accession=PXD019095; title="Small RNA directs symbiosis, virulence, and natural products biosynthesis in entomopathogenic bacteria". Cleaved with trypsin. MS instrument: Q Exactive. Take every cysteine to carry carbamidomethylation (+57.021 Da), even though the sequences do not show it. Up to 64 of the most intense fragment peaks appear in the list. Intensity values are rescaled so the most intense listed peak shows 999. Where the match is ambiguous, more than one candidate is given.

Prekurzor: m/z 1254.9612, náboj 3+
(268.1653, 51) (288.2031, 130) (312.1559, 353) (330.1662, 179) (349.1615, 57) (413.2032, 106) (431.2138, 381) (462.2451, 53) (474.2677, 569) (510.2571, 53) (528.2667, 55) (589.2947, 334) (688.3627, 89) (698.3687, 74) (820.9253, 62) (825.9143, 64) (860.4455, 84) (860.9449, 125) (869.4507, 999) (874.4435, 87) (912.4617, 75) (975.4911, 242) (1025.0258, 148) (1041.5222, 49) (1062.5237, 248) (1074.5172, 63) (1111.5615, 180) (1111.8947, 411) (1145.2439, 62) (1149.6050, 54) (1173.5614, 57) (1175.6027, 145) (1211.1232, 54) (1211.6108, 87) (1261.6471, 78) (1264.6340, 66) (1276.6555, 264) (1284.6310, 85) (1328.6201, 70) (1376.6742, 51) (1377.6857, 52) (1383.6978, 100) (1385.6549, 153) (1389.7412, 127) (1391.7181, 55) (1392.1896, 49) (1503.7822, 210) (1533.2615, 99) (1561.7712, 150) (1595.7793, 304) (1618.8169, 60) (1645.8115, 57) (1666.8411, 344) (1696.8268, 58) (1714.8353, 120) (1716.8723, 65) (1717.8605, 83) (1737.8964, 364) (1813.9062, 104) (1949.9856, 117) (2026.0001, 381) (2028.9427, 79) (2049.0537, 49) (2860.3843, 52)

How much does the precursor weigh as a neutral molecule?
Mass (neutral) 3761.862 Da, computed as (m/z − 1.00728) × 3.

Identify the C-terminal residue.
R, that is, arginine.

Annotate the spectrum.
internal PIG: 268.1653
y2: 288.2031
b3-H2O: 312.1559
b3: 330.1662
internal PHN: 349.1615
b4-H2O: 413.2032
b4: 431.2138
internal PHNL: 462.2451
y4: 474.2677
b5-H2O: 510.2571
b5: 528.2667
y5: 589.2947
y6: 688.3627
b7: 698.3687
y14++: 820.9253
y15-H2O++: 860.4455
y15-NH3++: 860.9449
y15++: 869.4507
y7: 874.4435
y8: 975.4911
y18++: 1025.0258
y9: 1062.5237
y30+++: 1145.2439
y10: 1175.6027
y11: 1276.6555
y12: 1389.7412
y13: 1503.7822
y26++: 1533.2615
y27++: 1561.7712
y29++: 1666.8411
b15-H2O: 1696.8268
b15: 1714.8353
y15: 1737.8964
b16: 1813.9062
y17: 1949.9856
b18: 2026.0001
y18: 2049.0537

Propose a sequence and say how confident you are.
DTLTPIGPWFVDKEDVPDPHNLTLSTWVN(+0.98)GELR [secure, 99%]